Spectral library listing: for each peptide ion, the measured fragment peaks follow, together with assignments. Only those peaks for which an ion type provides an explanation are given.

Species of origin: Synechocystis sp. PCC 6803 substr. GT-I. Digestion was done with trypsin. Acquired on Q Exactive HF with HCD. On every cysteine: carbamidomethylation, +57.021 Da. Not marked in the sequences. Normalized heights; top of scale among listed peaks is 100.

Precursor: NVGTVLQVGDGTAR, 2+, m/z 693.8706
1173.62 74 y12
1155.61 8 y12-H2O
1116.60 13 y11
1015.55 30 y10
916.49 78 y9
803.40 50 y8
786.38 10 y8-NH3
785.39 5 y8-H2O
675.34 38 y7
584.34 3 b6
576.27 52 y6
567.31 4 b6-NH3
566.33 3 b6-H2O
519.25 6 y5
471.26 4 b5
453.25 17 b5-H2O
450.23 3 y9-NH3 2+
443.26 3 a5
404.23 33 y4
372.19 14 b4
371.23 3 internal GTVL
355.16 3 b4-NH3
354.18 24 b4-H2O
341.22 3 internal VLQ
271.14 10 b3
258.14 8 internal VGT
254.11 2 b3-NH3
246.16 3 y2
242.15 3 internal LQ
240.13 17 internal VGT-H2O
214.12 54 b2
201.12 4 internal TV
197.09 3 b2-NH3
186.12 100 a2
175.12 9 y1
173.13 4 internal TV-CO
173.09 13 internal TA
159.08 3 internal GT
Certainty: high

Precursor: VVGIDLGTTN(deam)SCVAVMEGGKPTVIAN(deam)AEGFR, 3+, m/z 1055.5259
1847.93 10 y18
1776.88 6 y17
1678.83 20 y16 M+1
1677.83 17 y16
1546.79 11 y15
1417.74 28 y14
1398.66 23 y27 2+
1389.66 7 y27-H2O 2+
1360.71 5 y13
1341.15 13 y26 2+
1284.61 52 y25 2+
1275.60 12 y25-H2O 2+
1256.10 16 y24 2+
1205.57 29 y23 2+
1175.60 100 y11
1155.55 45 y22 2+ M+1
1155.05 25 y22 2+
1098.04 41 y21 2+ M+1
1097.54 27 y21 2+
924.47 8 y18 2+
889.45 6 y17 2+ M+1
888.95 5 y17 2+
878.44 14 y8
839.42 8 y16 2+
765.35 18 y7
694.32 20 y6
597.36 6 b6
579.29 53 y5
569.37 6 a6
484.28 24 b5
466.27 5 b5-H2O
399.22 7 internal GIDL
385.21 18 internal VGID
379.21 9 y3
369.25 7 b4
341.25 23 a4
286.14 21 internal GID
256.17 52 b3
Certainty: high

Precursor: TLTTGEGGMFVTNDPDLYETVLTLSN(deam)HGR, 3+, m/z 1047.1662
2045.99 9 y18
1715.86 43 y15
1503.79 9 y13
1390.70 36 y12
1227.64 39 y11
1146.56 17 y20 2+
1098.59 43 y10
1076.50 9 b11-H2O
1023.49 17 y18 2+
997.55 21 y9
977.44 16 b10-H2O
898.48 84 y8
858.94 20 y15 2+ M+1
858.43 16 y15 2+
785.39 60 y7
684.34 42 y6
618.28 10 internal PDLYE
571.26 44 y5
484.23 35 y4
399.22 9 b4-H2O
369.20 100 y3
348.19 14 internal FVT
326.17 10 internal PDL
232.14 19 y2
215.14 40 b2
Certainty: high